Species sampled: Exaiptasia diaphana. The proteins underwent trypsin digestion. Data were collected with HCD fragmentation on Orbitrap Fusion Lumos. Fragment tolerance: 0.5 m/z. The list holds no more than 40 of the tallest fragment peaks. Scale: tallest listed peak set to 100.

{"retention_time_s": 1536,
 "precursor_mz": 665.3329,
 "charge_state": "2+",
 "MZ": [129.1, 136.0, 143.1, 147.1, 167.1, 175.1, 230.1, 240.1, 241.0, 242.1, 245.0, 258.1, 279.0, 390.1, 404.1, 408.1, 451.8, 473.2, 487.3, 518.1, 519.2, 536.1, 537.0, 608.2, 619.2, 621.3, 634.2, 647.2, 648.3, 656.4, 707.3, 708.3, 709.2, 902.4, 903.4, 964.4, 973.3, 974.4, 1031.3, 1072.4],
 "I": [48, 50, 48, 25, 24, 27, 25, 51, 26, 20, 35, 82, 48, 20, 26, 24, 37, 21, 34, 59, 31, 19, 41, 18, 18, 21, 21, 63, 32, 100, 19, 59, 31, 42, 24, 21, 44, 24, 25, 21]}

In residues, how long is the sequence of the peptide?
Peptide length = 11 residues.

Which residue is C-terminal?
Arginine [R].

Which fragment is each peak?
- y1, 175.1
- y5, 621.3
- y6, 708.3
- y7, 902.4
- y7 2+, 451.8
- y8, 973.3
- y8 2+, 487.3
- y9, 1072.4
- y9 2+, 537.0
- b2, 258.1
- b2-H2O, 240.1
- a2, 230.1
- precursor-H2O 2+, 656.4
- y7 isotope, 903.4
- y8 isotope, 974.4

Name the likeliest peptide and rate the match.
- EQVAH(+57.02)SAFVER (confidence 90%)

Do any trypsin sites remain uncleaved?
No, none.